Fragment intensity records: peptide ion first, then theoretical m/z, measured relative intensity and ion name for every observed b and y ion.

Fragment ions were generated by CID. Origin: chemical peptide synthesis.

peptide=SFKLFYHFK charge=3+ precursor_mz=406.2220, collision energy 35
Masse 147.113, Int. 5.0 [y1]
Masse 216.124, Int. 6.0 [y3++]
Masse 235.108, Int. 7.0 [b2]
Masse 294.181, Int. 11.0 [y2]
Masse 297.655, Int. 7.0 [y4++]
Masse 312.181, Int. 3.0 [b5++]
Masse 363.203, Int. 6.0 [b3]
Masse 371.190, Int. 16.0 [y5++]
Masse 393.713, Int. 14.0 [b6++]
Masse 427.732, Int. 18.0 [y6++]
Masse 431.240, Int. 19.0 [y3]
Masse 462.242, Int. 11.0 [b7++]
Masse 476.287, Int. 7.0 [b4]
Masse 491.779, Int. 100.0 [y7++]
Masse 535.777, Int. 6.0 [b8++]
Masse 565.313, Int. 12.0 [y8++]
Masse 594.303, Int. 20.0 [y4]
Masse 623.355, Int. 10.0 [b5]
Masse 741.372, Int. 8.0 [y5]
Masse 786.419, Int. 3.0 [b6]
Masse 854.456, Int. 9.0 [y6]

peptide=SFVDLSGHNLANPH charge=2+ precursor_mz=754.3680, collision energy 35
Masse 235.108, Int. 20.0 [b2]
Masse 253.130, Int. 23.0 [y2]
Masse 334.176, Int. 2.0 [b3]
Masse 367.172, Int. 7.0 [y3]
Masse 401.701, Int. 1.0 [y7++]
Masse 430.212, Int. 1.0 [y8++]
Masse 438.210, Int. 9.0 [y4]
Masse 449.203, Int. 5.0 [b4]
Masse 473.728, Int. 6.0 [y9++]
Masse 530.270, Int. 12.0 [y10++]
Masse 535.767, Int. 2.0 [b10++]
Masse 551.294, Int. 7.0 [y5]
Masse 562.287, Int. 6.0 [b5]
Masse 571.285, Int. 4.0 [b11++]
Masse 587.784, Int. 16.0 [y11++]
Masse 628.307, Int. 9.0 [b12++]
Masse 637.318, Int. 23.0 [y12++]
Masse 649.319, Int. 5.0 [b6]
Masse 665.337, Int. 13.0 [y6]
Masse 676.833, Int. 10.0 [b13++]
Masse 706.341, Int. 8.0 [b7]
Masse 710.852, Int. 17.0 [y13++]
Masse 802.395, Int. 9.0 [y7]
Masse 843.400, Int. 11.0 [b8]
Masse 859.417, Int. 23.0 [y8]
Masse 946.449, Int. 29.0 [y9]
Masse 957.442, Int. 8.0 [b9]
Masse 1059.533, Int. 9.0 [y10]
Masse 1070.526, Int. 14.0 [b10]
Masse 1141.564, Int. 30.0 [b11]
Masse 1174.560, Int. 8.0 [y11]
Masse 1255.607, Int. 100.0 [b12]
Masse 1273.628, Int. 6.0 [y12]
Masse 1352.659, Int. 8.0 [b13]

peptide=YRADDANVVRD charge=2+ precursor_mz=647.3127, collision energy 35
Masse 290.146, Int. 3.4 [y2]
Masse 320.172, Int. 6.8 [b2]
Masse 337.185, Int. 3.4 [y6++]
Masse 389.214, Int. 6.8 [y3]
Masse 391.209, Int. 5.1 [b3]
Masse 394.698, Int. 3.4 [y7++]
Masse 403.675, Int. 10.2 [b7++]
Masse 452.212, Int. 1.7 [y8++]
Masse 453.209, Int. 3.4 [b8++]
Masse 488.283, Int. 5.1 [y4]
Masse 502.743, Int. 5.1 [b9++]
Masse 506.236, Int. 35.6 [b4]
Masse 565.781, Int. 10.2 [y10++]
Masse 580.794, Int. 100.0 [b10++]
Masse 602.326, Int. 16.9 [y5]
Masse 621.263, Int. 83.1 [b5]
Masse 673.363, Int. 88.1 [y6]
Masse 692.300, Int. 3.4 [b6]
Masse 788.390, Int. 45.8 [y7]
Masse 806.343, Int. 11.9 [b7]
Masse 903.417, Int. 6.8 [y8]
Masse 905.411, Int. 15.3 [b8]
Masse 974.454, Int. 18.6 [y9]
Masse 1004.480, Int. 11.9 [b9]

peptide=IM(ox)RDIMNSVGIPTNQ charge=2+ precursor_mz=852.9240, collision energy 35
Masse 261.119, Int. 2.0 [y2]
Masse 459.220, Int. 55.0 [y4]
Masse 572.304, Int. 2.0 [y5]
Masse 629.325, Int. 5.0 [y6]
Masse 728.394, Int. 2.0 [y7]
Masse 776.379, Int. 1.0 [b6]
Masse 779.889, Int. 4.0 [b14++]
Masse 815.426, Int. 1.0 [y8]
Masse 890.422, Int. 1.0 [b7]
Masse 977.454, Int. 2.0 [b8]
Masse 1076.523, Int. 15.0 [b9]
Masse 1133.544, Int. 2.0 [b10]
Masse 1246.628, Int. 100.0 [b11]

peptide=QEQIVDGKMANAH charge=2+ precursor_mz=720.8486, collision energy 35
Masse 227.114, Int. 4.0 [y2]
Masse 258.108, Int. 2.0 [b2]
Masse 341.157, Int. 8.0 [y3]
Masse 386.167, Int. 5.0 [b3]
Masse 412.194, Int. 4.0 [y4]
Masse 449.735, Int. 2.0 [b8++]
Masse 471.727, Int. 6.0 [y9++]
Masse 515.255, Int. 15.0 [b9++]
Masse 528.269, Int. 4.0 [y10++]
Masse 543.234, Int. 9.0 [y5]
Masse 550.774, Int. 1.0 [b10++]
Masse 592.298, Int. 4.0 [y11++]
Masse 598.320, Int. 14.0 [b5]
Masse 607.795, Int. 29.0 [b11++]
Masse 643.314, Int. 25.0 [b12++]
Masse 656.819, Int. 8.0 [y12++]
Masse 671.329, Int. 32.0 [y6]
Masse 713.346, Int. 9.0 [b6]
Masse 728.351, Int. 2.0 [y7]
Masse 770.368, Int. 44.0 [b7]
Masse 843.378, Int. 37.0 [y8]
Masse 898.463, Int. 15.0 [b8]
Masse 942.446, Int. 2.0 [y9]
Masse 1055.530, Int. 23.0 [y10]
Masse 1100.541, Int. 37.0 [b10]
Masse 1214.583, Int. 4.0 [b11]
Masse 1285.620, Int. 100.0 [b12]